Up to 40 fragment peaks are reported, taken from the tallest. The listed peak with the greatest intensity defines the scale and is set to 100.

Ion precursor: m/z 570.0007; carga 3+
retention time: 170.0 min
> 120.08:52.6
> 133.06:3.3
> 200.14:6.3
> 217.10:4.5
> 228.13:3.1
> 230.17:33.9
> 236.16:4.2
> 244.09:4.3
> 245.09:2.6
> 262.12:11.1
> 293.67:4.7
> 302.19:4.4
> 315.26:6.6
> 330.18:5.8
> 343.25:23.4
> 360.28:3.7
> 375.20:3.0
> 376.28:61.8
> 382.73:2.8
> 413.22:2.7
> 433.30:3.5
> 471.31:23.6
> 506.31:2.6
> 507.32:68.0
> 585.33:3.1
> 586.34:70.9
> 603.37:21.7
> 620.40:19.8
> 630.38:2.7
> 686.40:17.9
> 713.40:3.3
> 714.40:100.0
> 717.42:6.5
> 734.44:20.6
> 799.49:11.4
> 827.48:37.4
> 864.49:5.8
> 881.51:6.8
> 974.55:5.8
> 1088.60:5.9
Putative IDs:
  (tmt)-LQDQIFNLMK(tmt)	99%
Formula: C72[13C]8H132N16[15N]2O20S | Precursor mass error: +0.4 ppm | Share of listed intensity explained: 90% | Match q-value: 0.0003 | Precursor neutral mass: 1706.980 Da | Order not shown by the fragments: none
What each peak is: 376.28: y1 +K(tmt); 507.32: y2 +M; 620.40: y3 +L; 734.44: y4 +N; 881.51: y5 +F; 343.25: b1 +(tmt)-L; 471.31: b2 +Q; 586.34: b3 +D; 714.40: b4 +Q; 827.48: b5 +I; 974.55: b6 +F; 1088.60: b7 +N; 302.19: y3-NH3++; 717.42: y4-NH3; 864.49: y5-NH3; 315.26: a1; 686.40: a4; 799.49: a5; 200.14: int. NL-CO; 228.13: int. NL; 244.09: int. QD; 262.12: int. FN; 375.20: int. IFN; 120.08: F immonium; 230.17: cleaved tag

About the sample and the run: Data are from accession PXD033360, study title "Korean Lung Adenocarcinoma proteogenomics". The sample originates from Homo sapiens. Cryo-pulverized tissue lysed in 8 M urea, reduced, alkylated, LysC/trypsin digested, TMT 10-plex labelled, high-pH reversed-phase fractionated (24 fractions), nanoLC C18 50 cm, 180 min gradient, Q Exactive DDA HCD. Sample conditions: material: lung tissue; clinical group: never-smoker lung adenocarcinoma without EGFR or ALK alteration; extract: tryptic peptides, high-pH reversed-phase fraction, global proteome; fraction: 20. The digest was prepared with trypsin. The measurements used Q Exactive as the mass spectrometer and HCD for fragmentation.